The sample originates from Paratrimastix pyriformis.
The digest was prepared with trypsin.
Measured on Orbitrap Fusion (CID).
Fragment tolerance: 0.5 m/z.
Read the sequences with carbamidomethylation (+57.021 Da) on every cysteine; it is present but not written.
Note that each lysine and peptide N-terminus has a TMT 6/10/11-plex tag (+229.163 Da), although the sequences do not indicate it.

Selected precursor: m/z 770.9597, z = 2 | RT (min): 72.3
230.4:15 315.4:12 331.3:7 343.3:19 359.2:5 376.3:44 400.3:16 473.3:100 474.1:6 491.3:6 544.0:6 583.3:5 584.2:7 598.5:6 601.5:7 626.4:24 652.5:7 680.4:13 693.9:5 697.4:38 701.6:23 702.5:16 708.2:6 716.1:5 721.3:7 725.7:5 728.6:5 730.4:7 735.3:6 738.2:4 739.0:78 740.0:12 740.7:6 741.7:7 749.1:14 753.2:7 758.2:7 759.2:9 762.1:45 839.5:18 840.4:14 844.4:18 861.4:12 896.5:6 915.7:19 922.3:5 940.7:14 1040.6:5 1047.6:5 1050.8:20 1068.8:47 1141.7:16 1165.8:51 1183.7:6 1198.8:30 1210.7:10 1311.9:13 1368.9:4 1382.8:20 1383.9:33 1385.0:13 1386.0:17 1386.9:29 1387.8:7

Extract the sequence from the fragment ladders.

The neutral mass of the precursor (m/z 770.9597, 2+) is 1539.905 Da.

y-ion series, C-terminus onward, starting at 19.018 (water plus a proton):
y1 376.3: +357.3 = K(+229.16)
y2 473.3: +97.0 = P
y3 601.5: +128.2 = Q
y? 844.4: +242.9 = a gap that may be D + Q, or E + N, or G + W, or R + S (this step gives no order)
y? 915.7: +71.3 = A
y? 1141.7: +226.0 = a gap that may be E + P, or L/I + L/I (this step gives no order)
y? 1198.8: +57.1 = G
Remainder from the last y ion to MH+: 342.1 = L/I with the terminal +229.16

b series (read from the N-terminus; start 1.007, a proton):
b1 343.3: +342.3 = L/I with the terminal +229.16
b2 400.3: +57.0 = G
b4 626.4: +226.1 = a gap that may be E + P, or L/I + L/I (this step gives no order)
b5 697.4: +71.0 = A
b7 839.5: +142.1 = a mass that would fit A + A
b8 940.7: +101.2 = T
b9 1068.8: +128.1 = Q
b10 1165.8: +97.0 = P
Step from the final b ion to the whole peptide (MH+ - H2O): 357.1 = K(+229.16)

So far the sequence reads LG[gap 226.1]A[gap 142.1]TQPK, with masses in place of the unread parts. Each L may be isoleucine.

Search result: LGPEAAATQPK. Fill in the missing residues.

Gap 226.1 -> PE (226.095)
Gap 142.1 -> AA (142.074)
The whole peptide comes to 1539.903 Da, against 1539.905 measured.

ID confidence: 0.99
Ion assignments: 315.4 a1; 343.3 b1; 359.2 y1-NH3; 376.3 y1; 400.3 b2; 473.3 y2; 474.1 y2 isotope; 598.5 a4; 601.5 y3; 626.4 b4; 697.4 b5; 762.1 p-H2O 2+; 839.5 b7; 844.4 y6; 915.7 y7; 940.7 b8; 1040.6 a9; 1050.8 b9-H2O; 1068.8 b9; 1141.7 y9; 1165.8 b10; 1198.8 y10